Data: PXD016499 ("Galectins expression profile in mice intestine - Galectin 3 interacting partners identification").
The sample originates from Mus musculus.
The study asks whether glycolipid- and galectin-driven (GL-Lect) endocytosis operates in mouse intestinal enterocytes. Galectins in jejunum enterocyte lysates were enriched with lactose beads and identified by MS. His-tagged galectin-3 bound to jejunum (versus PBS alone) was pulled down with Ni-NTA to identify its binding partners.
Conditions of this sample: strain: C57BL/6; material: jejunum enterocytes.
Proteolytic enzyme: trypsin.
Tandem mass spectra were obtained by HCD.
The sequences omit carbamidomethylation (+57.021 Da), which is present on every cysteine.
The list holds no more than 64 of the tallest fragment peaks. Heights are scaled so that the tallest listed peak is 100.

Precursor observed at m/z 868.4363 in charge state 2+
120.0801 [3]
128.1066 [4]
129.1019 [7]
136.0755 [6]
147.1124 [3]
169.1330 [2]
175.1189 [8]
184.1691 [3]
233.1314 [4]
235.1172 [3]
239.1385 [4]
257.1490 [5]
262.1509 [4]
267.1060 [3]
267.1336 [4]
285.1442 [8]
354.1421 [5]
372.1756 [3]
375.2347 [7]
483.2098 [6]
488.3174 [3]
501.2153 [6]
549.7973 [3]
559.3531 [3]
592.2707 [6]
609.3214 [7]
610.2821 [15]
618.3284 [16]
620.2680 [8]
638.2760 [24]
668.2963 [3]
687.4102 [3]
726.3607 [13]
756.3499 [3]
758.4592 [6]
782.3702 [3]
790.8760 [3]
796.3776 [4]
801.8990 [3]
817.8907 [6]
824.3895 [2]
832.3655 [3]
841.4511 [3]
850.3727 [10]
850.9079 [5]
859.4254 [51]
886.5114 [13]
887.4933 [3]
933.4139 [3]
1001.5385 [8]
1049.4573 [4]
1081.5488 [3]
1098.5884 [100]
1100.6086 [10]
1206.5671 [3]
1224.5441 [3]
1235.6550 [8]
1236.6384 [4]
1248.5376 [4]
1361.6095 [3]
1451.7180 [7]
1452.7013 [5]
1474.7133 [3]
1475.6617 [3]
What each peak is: 175.1189 is y1; 262.1509 is y2; 375.2347 is y3; 488.3174 is y4; 559.3531 is y5; 687.4102 is y6; 758.4592 is y7; 886.5114 is y8; 1001.5385 is y9; 1098.5884 is y10; 549.7973 is y10^2+; 1235.6550 is y11; 618.3284 is y11^2+; 1451.7180 is y13; 726.3607 is y13^2+; 790.8760 is y14^2+; 285.1442 is b2; 372.1756 is b3; 501.2153 is b4; 638.2760 is b5; 1049.4573 is b9; 1248.5376 is b11; 1361.6095 is b12; 1474.7133 is b13; 1081.5488 is y10-NH3; 609.3214 is y11-H2O^2+; 782.3702 is y14-NH3^2+; 267.1336 is b2-H2O; 483.2098 is b4-H2O; 620.2680 is b5-H2O; 128.1066 is a1; 257.1490 is a2; 610.2821 is a5; 859.4254 is prec-H2O^2+; 235.1172 is int HP; 267.1060 is int EH; 354.1421 is int SEH
Interpretation: [+42.0106]-LESEHPDQAQAILSR [strong]
Molecular formula: C73H118N22O27
Calculated monoisotopic mass: 1734.8537 Da
Matched intensity: 77%
Bond coverage: 14 of 14
Protein: Spectrin beta chain, non-erythrocytic 1 (Sptbn1, Q62261)
Location: 1022-1036
Precursor neutral mass: 1734.858 Da
Order not fixed by the main ion series: none